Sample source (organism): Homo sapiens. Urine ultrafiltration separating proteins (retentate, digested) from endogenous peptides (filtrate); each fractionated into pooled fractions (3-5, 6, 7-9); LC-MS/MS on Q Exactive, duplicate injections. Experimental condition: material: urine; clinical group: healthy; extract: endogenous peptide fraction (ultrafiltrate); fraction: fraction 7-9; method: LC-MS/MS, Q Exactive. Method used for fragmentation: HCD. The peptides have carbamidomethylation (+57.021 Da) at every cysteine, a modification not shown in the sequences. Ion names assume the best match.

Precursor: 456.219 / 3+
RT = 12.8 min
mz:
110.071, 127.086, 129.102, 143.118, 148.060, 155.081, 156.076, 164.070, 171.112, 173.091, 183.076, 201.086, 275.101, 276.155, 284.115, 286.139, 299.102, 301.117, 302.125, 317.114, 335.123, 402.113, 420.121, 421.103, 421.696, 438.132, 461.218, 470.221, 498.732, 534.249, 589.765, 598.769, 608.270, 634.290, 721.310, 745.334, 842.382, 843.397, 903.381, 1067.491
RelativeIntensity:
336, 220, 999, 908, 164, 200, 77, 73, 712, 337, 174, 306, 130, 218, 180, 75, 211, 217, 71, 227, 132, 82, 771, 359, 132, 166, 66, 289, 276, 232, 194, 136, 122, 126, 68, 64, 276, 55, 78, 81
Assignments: 148.06 (y_1+ +E); 276.16 (y_2+ +K); 608.27 (y_5+ +CTA); 745.33 (y_6+ +H); 842.38 (y_7+ +P); 421.70 (y_7++); 470.22 (y_8++ +P); 498.73 (y_9++ +G); 1067.49 (y_10+ +A); 534.25 (y_10++); 598.77 (y_11++ +E); 634.29 (y_12++ +A); 171.11 (b_2+ +VA); 461.22 (y_8-H2O++); 589.77 (y_11-H2O++); 143.12 (a_2+); 127.09 (internal GP-CO); 155.08 (internal GP); 173.09 (internal TA); 183.08 (internal AE-H2O); 201.09 (internal AE); 110.07 (Imm-H)
Best match: VAEAGPPHCTAKE
Assignment confidence: 0.99
Runners-up: -
Mods: only the fixed ones; Formula: C57H91N17O20S; Theoretical neutral mass: 1365.6347 Da; Share of listed intensity explained: 58%; Organism: Homo sapiens; Precursor neutral mass: 1365.635 Da; Stretches of unproven order: C9-A11